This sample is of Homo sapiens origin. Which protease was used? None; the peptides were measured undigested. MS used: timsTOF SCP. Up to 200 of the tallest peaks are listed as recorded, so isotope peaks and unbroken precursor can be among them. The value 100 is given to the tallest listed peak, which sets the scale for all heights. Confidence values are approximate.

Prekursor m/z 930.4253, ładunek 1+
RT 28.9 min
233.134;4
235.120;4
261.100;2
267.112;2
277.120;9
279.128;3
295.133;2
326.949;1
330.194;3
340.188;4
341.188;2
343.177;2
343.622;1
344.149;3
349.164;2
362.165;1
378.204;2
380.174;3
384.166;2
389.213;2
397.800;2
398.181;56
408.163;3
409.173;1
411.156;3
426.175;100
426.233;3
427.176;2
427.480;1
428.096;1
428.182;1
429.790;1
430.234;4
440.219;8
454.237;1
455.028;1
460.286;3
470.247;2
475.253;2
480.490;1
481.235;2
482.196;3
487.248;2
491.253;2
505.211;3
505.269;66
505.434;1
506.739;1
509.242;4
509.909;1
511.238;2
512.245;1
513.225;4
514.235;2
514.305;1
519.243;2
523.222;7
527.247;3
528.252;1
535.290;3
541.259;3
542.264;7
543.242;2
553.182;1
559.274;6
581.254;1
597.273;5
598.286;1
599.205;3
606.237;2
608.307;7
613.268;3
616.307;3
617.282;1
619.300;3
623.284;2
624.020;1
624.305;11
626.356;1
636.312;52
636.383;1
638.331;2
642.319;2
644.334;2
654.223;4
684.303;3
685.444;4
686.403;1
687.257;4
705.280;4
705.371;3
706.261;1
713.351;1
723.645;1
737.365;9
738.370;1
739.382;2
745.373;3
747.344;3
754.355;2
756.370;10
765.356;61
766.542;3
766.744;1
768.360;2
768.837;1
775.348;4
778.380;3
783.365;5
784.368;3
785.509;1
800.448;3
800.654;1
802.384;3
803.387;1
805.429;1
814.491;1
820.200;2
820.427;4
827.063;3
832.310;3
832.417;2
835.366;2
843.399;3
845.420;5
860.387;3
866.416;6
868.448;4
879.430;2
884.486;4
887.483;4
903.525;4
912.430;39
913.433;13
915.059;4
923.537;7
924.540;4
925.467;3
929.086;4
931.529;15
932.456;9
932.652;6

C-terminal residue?
F, that is, phenylalanine.

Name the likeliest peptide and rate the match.
SSGGHPLEF
Confidence: high

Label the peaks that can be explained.
295.133 -> y2, 505.269 -> y4, 642.319 -> y5, 756.370 -> y7, 843.399 -> y8, 426.175 -> b5, 523.222 -> b6, 636.312 -> b7, 765.356 -> b8, 277.120 -> y2-18, 487.248 -> y4-18, 624.305 -> y5-18, 408.163 -> b5-18, 505.211 -> b6-18, 747.344 -> b8-18, 398.181 -> a5, 737.365 -> a8, 912.430 -> precursor-18, 235.120 -> internal HP, 340.188 -> internal PLE, 349.164 -> internal GGHP, 341.188 -> internal PLE 13C, 409.173 -> b5-18 13C, 427.176 -> b5 13C, 428.182 -> b5 13C2, 738.370 -> a8 13C, 913.433 -> precursor-18 13C

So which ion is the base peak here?
m/z 426.175 is b5: the first 5 residues (SSGGH), charge 1+.

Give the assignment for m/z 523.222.
The m/z 523.222 peak is b6, meaning the first 6 residues (SSGGHP), charge 1+.

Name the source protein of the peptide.
UV excision repair protein RAD23 homolog B (RAD23B, P54727), residues 270 to 278.